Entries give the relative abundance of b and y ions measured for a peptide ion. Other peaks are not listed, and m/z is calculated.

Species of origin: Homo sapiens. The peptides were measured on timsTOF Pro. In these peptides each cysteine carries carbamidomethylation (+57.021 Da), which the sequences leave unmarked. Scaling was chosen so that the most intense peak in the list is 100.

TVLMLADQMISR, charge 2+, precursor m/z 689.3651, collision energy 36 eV
201.1234 40 b2
262.1510 32 y2
314.2074 91 b3
375.2350 19 y3
445.2479 41 b4
506.2755 30 y4
558.3320 29 b5
634.3341 21 y5
744.3961 21 b7
749.3610 83 y6
820.3982 52 y7
933.4822 100 y8
1003.4951 19 b9
1064.5227 52 y9
1177.6068 35 y10
1276.6752 12 y11

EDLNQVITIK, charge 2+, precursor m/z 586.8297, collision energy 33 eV
245.0768 49 b2
260.1969 39 y2
361.2445 48 y3
474.3286 100 y4
573.3970 51 y5
600.2624 57 b5
699.3308 5 b6
701.4556 55 y6
812.4149 35 b7
815.4985 84 y7
913.4625 5 b8
928.5826 46 y8
1043.6095 60 y9

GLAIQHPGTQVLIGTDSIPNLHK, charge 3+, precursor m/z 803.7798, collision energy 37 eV
551.8038 96 b11++
608.3459 94 b12++
608.3515 100 y5
664.8879 26 b13++
717.4042 52 b7
774.4257 15 b8
808.4676 46 y7
844.9520 46 b17++
875.4734 29 b9
901.4940 58 b18++
923.4945 27 y8
1003.5320 48 b10
1024.5422 38 y9
1081.5636 52 y10
1102.6003 34 b11
1176.6554 65 y22++
1194.6477 35 y11
1215.6844 12 b12
1307.7318 22 y12
1385.7899 62 b14

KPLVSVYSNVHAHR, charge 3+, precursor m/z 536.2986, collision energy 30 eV
312.1779 40 y2
339.2391 61 b3
367.1963 100 y6++
383.2150 57 y3
520.2739 83 y4
525.3395 70 b5
541.7781 23 y9++
544.3110 56 b10++
585.2941 55 y10++
624.4079 39 b6
634.8284 63 y11++
691.3704 55 y12++
733.3853 54 y6
739.8968 41 y13++
820.4172 48 y7
874.5033 37 b8
983.4806 49 y8
1169.5811 28 y10
1268.6494 7 y11

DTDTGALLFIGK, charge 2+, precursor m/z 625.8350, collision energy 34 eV
317.2183 33 y3
332.1089 41 b3
433.1565 43 b4
464.2867 100 y4
561.2151 41 b6
577.3708 17 y5
674.2991 20 b7
690.4549 29 y6
761.4920 16 y7
787.3832 28 b8
818.5134 24 y8
919.5612 28 y9
1034.5881 9 y10

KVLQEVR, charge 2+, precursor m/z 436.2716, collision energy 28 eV
274.1874 21 y2
403.2299 30 y3
531.2885 23 y4
644.3726 100 y5
743.4410 37 y6

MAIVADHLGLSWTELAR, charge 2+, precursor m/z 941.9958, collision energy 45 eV
316.1689 100 b3
589.3304 77 y5
738.3604 36 b7
775.4097 32 y6
851.4444 33 b8
862.4418 13 y7
1021.5499 50 b10
1032.5472 24 y9
1145.6313 27 y10
1282.6903 44 y11
1294.6613 45 b12
1395.7090 41 b13
1397.7172 89 y12
1567.8228 46 y14

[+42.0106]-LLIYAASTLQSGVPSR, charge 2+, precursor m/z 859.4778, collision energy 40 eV
359.2037 39 y3
458.2722 40 y4
515.2936 48 y5
545.3334 36 b4
602.3256 45 y6
730.3842 100 y7
843.4683 30 y8
875.4873 32 b8
944.5160 33 y9
1031.5480 55 y10
1116.6299 47 b10

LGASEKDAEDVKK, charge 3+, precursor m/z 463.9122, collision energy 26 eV
242.1499 45 b3
275.2078 66 y2
374.2762 72 y3
466.7560 82 y8++
489.3031 61 y4
531.2773 63 y9++
586.3195 45 b6
610.3119 56 y11++
618.3457 54 y5
638.8226 100 y12++
689.3828 34 y6
804.4098 65 y7
932.5048 52 y8
1061.5474 27 y9
1148.5793 32 y10

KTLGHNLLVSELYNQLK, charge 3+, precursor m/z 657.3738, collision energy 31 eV
230.1499 74 b2
382.7243 52 b7++
388.2554 63 y3
439.2664 74 b8++
488.8005 100 b9++
502.2984 56 y4
532.3166 56 b10++
596.8379 73 b11++
651.3573 67 b6
665.3617 62 y5
764.4413 60 b7
778.4457 6 y6
855.9623 62 b15++
877.5254 80 b8
907.4883 35 y7
976.5938 47 b9
994.5204 49 y8
1063.6259 58 b10
1093.5887 17 y9

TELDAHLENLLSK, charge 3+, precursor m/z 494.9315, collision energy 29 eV
344.1816 24 b3
347.2289 29 y3
460.3130 8 y4
477.2744 64 y8++
512.7929 67 y9++
570.3064 43 y10++
574.3559 26 y5
626.8484 100 y11++
691.3698 27 y12++
703.3985 67 y6
816.4825 63 y7
909.4312 27 b8
953.5414 37 y8
1023.4742 34 b9
1024.5786 24 y9
1139.6055 21 y10

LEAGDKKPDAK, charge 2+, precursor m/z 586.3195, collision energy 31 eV
218.1499 68 y2
430.2296 52 y4
558.3246 59 y5
614.3144 100 b6
686.4196 60 y6
742.4094 57 b7
858.4680 63 y8
929.5051 78 y9
954.4891 37 b9
1025.5262 79 b10
1058.5476 13 y10

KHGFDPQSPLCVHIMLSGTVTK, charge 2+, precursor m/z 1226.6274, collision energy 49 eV
585.2780 76 b5
592.3301 100 y6
836.4546 55 y8
1107.5582 70 b10
1366.6572 44 b12